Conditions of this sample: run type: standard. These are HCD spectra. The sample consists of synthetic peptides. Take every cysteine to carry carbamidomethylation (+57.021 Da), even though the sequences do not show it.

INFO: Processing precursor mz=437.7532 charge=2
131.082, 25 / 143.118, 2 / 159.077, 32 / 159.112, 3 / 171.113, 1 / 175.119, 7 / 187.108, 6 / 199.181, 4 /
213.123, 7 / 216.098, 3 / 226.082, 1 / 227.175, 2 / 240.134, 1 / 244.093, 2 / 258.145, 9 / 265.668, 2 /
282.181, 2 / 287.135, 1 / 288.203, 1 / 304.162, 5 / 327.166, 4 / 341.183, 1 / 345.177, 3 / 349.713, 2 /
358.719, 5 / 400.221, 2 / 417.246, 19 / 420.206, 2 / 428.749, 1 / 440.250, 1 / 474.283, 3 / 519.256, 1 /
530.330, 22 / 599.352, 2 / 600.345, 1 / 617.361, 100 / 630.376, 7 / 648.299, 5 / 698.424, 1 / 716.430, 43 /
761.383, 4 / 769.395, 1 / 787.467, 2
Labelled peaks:
| m/z | ion |
|---|---|
| 131.082 | a2 |
| 143.118 | int. AV-CO |
| 159.077 | b2 |
| 159.112 | int. VS-CO |
| 171.113 | int. AV |
| 175.119 | y1 |
| 187.108 | int. VS |
| 199.181 | int. IL-CO |
| 227.175 | int. IL |
| 240.134 | b3-H2O |
| 258.145 | b3 |
| 265.668 | y4 2+ |
| 287.135 | y2-NH3 |
| 304.162 | y2 |
| 327.166 | b4-H2O |
| 345.177 | b4 |
| 349.713 | y6-H2O 2+ |
| 358.719 | y6 2+ |
| 400.221 | y3-NH3 |
| 417.246 | y3 |
| 428.749 | precursor-H2O 2+ |
| 440.250 | b5-H2O |
| 530.330 | y4 |
| 599.352 | y5-H2O |
| 617.361 | y5 |
| 698.424 | y6-H2O |
| 716.430 | y6 |
| 787.467 | y7 |
Assignment: SAVSILER
Probability: 99%
Also possible: n/a
Modified residues: none
Molecular formula: C37H67N11O13
Theoretical neutral mass: 873.4920 Da
Mass error: -0.2 ppm
Explained intensity: 88%
Neutral mass: 873.492 Da